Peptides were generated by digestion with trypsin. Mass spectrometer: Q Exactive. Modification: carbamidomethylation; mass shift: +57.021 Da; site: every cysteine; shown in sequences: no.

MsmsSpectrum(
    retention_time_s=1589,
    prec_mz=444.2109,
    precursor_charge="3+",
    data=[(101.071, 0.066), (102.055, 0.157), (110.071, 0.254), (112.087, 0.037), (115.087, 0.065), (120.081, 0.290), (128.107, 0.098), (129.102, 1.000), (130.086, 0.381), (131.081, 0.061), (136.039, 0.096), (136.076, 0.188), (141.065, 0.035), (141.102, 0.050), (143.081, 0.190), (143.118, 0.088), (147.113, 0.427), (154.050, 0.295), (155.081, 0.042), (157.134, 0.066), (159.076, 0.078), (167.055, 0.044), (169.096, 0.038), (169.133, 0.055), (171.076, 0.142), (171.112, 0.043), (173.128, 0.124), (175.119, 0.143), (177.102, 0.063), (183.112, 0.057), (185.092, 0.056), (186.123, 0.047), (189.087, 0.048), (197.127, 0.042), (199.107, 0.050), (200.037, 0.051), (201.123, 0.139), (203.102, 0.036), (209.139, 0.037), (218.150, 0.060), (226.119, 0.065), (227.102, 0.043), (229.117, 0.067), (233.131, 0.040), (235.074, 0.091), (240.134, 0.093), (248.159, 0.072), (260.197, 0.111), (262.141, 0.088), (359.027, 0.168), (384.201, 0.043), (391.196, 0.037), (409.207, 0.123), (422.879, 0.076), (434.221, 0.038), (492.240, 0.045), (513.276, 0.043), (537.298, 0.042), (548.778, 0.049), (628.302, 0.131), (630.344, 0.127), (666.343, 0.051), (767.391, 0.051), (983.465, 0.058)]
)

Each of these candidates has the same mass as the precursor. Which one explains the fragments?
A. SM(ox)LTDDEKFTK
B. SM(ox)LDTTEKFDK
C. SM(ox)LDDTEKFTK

B, that is, SM(ox)LDTTEKFDK.

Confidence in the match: 99%
Peak annotations:
imm(E)	102.055
imm(F)	120.081
y1-H2O	129.102
y1-NH3	130.086
y1	147.113
b2-CH4SO	171.076
b2	235.074
y2	262.141
y6++	384.201
y3-H2O	391.196
y3	409.207
precursor-CH4SO+++	422.879
y8++	492.240
y4	537.298
y9++	548.778
y5	666.343
y6	767.391
y8	983.465